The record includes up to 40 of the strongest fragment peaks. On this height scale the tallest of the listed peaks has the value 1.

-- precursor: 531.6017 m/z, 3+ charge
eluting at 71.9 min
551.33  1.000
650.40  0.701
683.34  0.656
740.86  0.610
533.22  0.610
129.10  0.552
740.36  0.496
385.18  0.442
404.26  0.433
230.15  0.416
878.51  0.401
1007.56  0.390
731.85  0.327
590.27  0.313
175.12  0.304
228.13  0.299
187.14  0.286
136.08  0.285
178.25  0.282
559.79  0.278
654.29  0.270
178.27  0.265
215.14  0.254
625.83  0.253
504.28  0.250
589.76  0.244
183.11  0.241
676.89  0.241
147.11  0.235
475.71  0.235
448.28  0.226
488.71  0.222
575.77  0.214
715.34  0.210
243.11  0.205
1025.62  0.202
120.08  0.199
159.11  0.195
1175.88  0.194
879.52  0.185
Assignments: y1 = 175.12, y3 = 404.26, y4 = 551.33, y5 = 650.40, y7 = 878.51, y8 = 1007.56, y8(2+) = 504.28, y10(2+) = 625.83, y11(2+) = 683.34, y12(2+) = 740.36, b2 = 228.13, y9-NH3(2+) = 559.79, y12-NH3(2+) = 731.85, int TK = 230.15, imm(F) = 120.08, y12(2+)+i = 740.86
Best match: LNDDQEDIVFTKR, very strong
PTMs: none; Formula: C68H109N19O25; Precursor error: -0.6 ppm; Share of listed intensity explained: 51%; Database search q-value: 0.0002; Precursor neutral mass: 1591.783 Da

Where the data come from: Recorded for this sample: organism: Saccharomyces cerevisiae. The digest was prepared with trypsin. Fragment ions were generated by HCD.